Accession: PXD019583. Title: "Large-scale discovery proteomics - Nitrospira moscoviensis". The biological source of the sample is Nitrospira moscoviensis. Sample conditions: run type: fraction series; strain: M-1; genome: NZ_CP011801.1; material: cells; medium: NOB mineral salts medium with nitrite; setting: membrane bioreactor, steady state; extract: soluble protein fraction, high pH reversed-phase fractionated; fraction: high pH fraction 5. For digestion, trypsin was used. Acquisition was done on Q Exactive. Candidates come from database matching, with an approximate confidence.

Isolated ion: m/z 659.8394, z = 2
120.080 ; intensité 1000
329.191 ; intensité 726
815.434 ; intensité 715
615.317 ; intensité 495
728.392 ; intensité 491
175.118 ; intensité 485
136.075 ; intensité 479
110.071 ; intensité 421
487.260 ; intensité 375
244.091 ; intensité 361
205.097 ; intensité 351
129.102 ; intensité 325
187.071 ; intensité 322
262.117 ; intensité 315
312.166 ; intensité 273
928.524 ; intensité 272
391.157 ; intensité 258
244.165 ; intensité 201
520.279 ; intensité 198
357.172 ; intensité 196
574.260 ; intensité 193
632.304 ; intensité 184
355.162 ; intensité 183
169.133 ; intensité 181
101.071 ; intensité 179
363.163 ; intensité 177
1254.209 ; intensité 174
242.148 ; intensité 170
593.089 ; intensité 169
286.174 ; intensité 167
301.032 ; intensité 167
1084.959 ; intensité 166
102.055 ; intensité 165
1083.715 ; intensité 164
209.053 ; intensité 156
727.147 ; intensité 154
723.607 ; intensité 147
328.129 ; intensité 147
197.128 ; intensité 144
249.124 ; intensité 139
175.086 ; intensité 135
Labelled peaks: 175.118 -> y1 | 329.191 -> y3 | 487.260 -> y5 | 615.317 -> y6 | 815.434 -> y8 | 928.524 -> y9 | 205.097 -> b2 | 262.117 -> b3 | 391.157 -> b4 | 312.166 -> y3-NH3 | 520.279 -> y10-H2O++ | 363.163 -> a4 | 187.071 -> internal GE | 242.148 -> internal IQ | 244.091 -> internal GGE | 101.071 -> Imm-Q | 102.055 -> Imm-E | 120.080 -> Imm-F
Proposed peptides:
#1 FGGELSIQGTPGR (confidence 0.99)
Modifications: none; Elemental formula: C57H91N17O19; Bonds covered: 8 of 12; From protein: Nitrogen regulation protein B (NITMOv2_3971, A0A0K2GHC1); Location: 620-632